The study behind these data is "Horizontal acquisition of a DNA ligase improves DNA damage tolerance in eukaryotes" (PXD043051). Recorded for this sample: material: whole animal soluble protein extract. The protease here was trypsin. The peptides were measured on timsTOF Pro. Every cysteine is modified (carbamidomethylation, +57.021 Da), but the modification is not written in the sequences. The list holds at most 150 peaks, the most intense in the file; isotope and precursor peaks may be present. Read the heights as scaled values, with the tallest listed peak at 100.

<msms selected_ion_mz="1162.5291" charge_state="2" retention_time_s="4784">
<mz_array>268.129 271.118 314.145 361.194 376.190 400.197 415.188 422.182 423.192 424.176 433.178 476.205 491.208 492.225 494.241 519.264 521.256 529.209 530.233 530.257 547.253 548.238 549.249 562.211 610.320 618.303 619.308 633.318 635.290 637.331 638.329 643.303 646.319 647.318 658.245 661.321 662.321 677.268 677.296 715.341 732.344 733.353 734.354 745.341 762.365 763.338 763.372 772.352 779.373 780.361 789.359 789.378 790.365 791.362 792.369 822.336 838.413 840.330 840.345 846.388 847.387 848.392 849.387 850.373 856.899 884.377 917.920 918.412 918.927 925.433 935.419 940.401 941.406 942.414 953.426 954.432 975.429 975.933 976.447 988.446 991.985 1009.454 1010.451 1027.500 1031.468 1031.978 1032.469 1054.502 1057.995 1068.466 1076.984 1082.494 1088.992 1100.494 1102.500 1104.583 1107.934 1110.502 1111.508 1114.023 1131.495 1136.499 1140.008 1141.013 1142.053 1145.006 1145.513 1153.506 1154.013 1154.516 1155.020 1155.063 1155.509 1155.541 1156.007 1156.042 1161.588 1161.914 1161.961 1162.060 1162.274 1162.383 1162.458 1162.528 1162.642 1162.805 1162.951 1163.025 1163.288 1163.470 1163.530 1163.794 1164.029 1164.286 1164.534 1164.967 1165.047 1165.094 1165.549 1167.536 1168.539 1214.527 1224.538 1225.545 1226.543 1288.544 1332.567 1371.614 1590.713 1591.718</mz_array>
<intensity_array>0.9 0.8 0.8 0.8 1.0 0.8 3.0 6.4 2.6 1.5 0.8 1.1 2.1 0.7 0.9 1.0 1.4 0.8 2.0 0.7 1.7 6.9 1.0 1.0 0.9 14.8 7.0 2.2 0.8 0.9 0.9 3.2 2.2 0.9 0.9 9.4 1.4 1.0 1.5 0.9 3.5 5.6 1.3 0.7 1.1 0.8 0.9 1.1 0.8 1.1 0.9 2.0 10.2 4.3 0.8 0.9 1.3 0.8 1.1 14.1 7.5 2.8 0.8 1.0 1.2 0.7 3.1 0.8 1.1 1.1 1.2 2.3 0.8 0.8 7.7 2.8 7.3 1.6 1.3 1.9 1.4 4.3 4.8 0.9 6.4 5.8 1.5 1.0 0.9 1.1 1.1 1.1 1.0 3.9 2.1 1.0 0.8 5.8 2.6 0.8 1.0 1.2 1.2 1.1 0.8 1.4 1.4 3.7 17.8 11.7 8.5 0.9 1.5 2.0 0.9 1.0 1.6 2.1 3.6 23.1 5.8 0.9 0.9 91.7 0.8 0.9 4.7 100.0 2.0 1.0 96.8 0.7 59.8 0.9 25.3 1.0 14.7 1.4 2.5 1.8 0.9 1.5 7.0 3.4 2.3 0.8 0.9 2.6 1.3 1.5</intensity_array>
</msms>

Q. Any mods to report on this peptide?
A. Yes, namely deamidation on N4.

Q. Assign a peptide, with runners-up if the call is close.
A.
1. FDIN(+0.98)GIEYFNTYGGNPVSCR, confident, 98%

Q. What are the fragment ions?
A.
422.182,y3
521.256,y4
618.303,y5
732.344,y6
789.359,y7
846.388,y8
1009.454,y9
1110.502,y10
1224.538,y11
1371.614,y12
1031.468,y18 2+
1088.992,y19 2+
376.190,b3
491.208,b4
548.238,b5
661.321,b6
790.365,b7
953.426,b8
1100.494,b9
1214.527,b10
677.296,y12-H2O 2+
530.233,b5-H2O
643.303,b6-H2O
772.352,b7-H2O
935.419,b8-H2O
1082.494,b9-H2O
762.365,a7
925.433,a8
1153.506,precursor-H2O 2+
1154.013,precursor-NH3 2+
619.308,y5 isotope
662.321,b6 isotope
763.372,a7 isotope
791.362,b7 isotope
792.369,b7 2nd isotope
847.387,y8 isotope
848.392,y8 2nd isotope
954.432,b8 isotope
1010.451,y9 isotope
1031.978,y18 2+ isotope
1111.508,y10 isotope
1154.516,precursor-NH3 2+ isotope
1155.020,precursor-NH3 2+ 2nd isotope
1225.545,y11 isotope
1226.543,y11 2nd isotope

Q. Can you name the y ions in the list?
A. y3, y4, y5, y6, y7, y8, y9, y10, y11, y12, y18 and y19.

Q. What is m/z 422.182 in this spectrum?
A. The peak at m/z 422.182 is assigned to y3, which represents the last 3 residues (SCR), charge 1+.